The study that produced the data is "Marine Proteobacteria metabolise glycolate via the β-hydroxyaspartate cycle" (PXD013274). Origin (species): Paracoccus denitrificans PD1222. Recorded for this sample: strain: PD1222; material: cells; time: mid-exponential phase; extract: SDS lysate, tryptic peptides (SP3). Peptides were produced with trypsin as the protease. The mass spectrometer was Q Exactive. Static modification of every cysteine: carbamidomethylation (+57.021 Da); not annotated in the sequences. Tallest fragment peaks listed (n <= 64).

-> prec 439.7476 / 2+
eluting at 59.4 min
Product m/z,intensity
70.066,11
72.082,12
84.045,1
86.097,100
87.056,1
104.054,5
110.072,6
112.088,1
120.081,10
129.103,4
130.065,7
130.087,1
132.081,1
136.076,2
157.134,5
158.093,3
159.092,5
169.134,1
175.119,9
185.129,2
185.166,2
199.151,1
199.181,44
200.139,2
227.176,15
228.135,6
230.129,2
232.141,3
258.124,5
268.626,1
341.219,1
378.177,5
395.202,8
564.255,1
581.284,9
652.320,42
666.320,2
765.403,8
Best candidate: LLAWYGR (confidence 99%)
Modifications: none | Calculated monoisotopic mass: 877.4810 Da | Bond coverage: 6 of 6 | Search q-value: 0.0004 | Species: Paracoccus denitrificans | Neutral mass: 877.481 Da | Residues the ladder does not order: none
Fragment ions:
- 86.097: imm. L/I
- 112.088: imm. R-NH3
- 136.076: imm. Y
- 157.134: int LA-CO
- 158.093: y1-NH3
- 159.092: imm. W
- 175.119: y1
- 185.129: int LA
- 199.181: a2
- 227.176: b2
- 230.129: int AW-CO
- 232.141: y2
- 258.124: int AW
- 378.177: y3-NH3
- 395.202: y3
- 564.255: y4-NH3
- 581.284: y4
- 652.320: y5
- 765.403: y6